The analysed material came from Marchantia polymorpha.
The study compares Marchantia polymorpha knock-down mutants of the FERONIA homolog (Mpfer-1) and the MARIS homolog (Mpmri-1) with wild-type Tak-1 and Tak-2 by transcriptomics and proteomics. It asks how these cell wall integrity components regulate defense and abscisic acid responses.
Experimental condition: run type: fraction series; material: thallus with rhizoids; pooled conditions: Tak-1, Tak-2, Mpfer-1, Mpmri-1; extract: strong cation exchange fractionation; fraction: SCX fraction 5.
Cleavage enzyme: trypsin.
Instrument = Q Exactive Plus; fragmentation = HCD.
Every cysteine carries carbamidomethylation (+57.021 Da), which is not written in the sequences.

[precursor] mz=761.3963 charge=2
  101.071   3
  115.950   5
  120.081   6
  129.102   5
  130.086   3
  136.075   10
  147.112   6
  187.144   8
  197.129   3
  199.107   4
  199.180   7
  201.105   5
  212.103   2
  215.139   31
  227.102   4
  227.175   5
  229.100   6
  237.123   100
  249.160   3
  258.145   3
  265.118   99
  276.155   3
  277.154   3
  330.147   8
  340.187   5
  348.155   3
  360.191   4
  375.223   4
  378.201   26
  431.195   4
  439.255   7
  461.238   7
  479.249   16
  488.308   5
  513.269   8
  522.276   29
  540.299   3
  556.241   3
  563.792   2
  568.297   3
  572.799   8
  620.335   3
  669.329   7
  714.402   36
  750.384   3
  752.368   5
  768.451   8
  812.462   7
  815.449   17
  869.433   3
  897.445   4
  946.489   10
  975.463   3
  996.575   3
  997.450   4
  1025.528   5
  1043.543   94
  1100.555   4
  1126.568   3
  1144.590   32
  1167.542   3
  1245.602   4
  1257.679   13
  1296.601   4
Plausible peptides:
  TYITPMTPELVEK, probability 0.99
PTMs: none
Molecular formula: C69H112N14O22S
Precursor error: -1.0 ppm
Bond coverage: 10 of 12
Neutral mass: 1520.778 Da
Peaks accounted for: 129.102 y_1-H2O, 130.086 y_1-NH3, 136.075 imm Y, 147.112 y_1, 187.144 internal IT-CO, 197.129 internal IT-H2O, 199.107 internal TP, 201.105 internal PM-CO, 215.139 internal IT, 227.102 internal PE, 229.100 internal PM, 237.123 a_2, 249.160 internal YI-CO, 258.145 y_2-H2O, 265.118 b_2, 276.155 y_2, 277.154 internal YI, 330.147 internal TPM, 340.187 internal PEL, 360.191 b_3-H2O, 375.223 y_3, 378.201 b_3, 431.195 internal TPMT, 439.255 internal PELV, 461.238 b_4-H2O, 479.249 b_4, 488.308 y_4, 513.269 y_9-H2O^2, 522.276 y_9^2, 556.241 internal PMTPE, 563.792 y_10-H2O^2, 568.297 internal PELVE, 572.799 y_10^2, 620.335 y_11-H2O^2, 669.329 internal PMTPEL, 714.402 y_6, 815.449 y_7, 946.489 y_8, 1025.528 y_9-H2O, 1043.543 y_9, 1144.590 y_10, 1257.679 y_11